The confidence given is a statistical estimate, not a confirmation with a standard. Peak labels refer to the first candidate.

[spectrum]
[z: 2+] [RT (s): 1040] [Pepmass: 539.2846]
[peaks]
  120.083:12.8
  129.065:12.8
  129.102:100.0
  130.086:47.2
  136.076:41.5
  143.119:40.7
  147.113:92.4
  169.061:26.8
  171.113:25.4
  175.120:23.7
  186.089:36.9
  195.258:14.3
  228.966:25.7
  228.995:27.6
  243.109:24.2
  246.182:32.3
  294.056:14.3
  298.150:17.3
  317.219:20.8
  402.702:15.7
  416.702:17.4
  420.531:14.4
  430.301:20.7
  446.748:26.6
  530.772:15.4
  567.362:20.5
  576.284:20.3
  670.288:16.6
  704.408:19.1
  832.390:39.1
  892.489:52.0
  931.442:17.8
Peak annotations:
mz,ion
147.113,y1 +K
246.182,y2 +V
317.219,y3 +A
430.301,y4 +L
567.362,y5 +H
704.408,y6 +H
892.489,y8 +GM
446.748,y8²⁺
186.089,b2 +GQ
243.109,b3 +G
832.390,b8
416.702,b8²⁺
931.442,b9 +V
129.102,y1-H2O
130.086,y1-NH3
169.061,b2-NH3
530.772,p-NH3²⁺
143.119,int AV-CO
171.113,int AV
Best hit: GQGMHHLAVK
Probability: 0.99
PTMs: none | Theoretical neutral mass: 1076.5549 Da | Intensity explained: 72% | Order not shown by the fragments: G1-Q2

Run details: Conditions of this sample: organism: Metallosphaera javensis; material: whole cells; treatment: none (host monoculture). The protease here was trypsin. Note that the data were acquired on Orbitrap Exploris 480 with HCD fragmentation.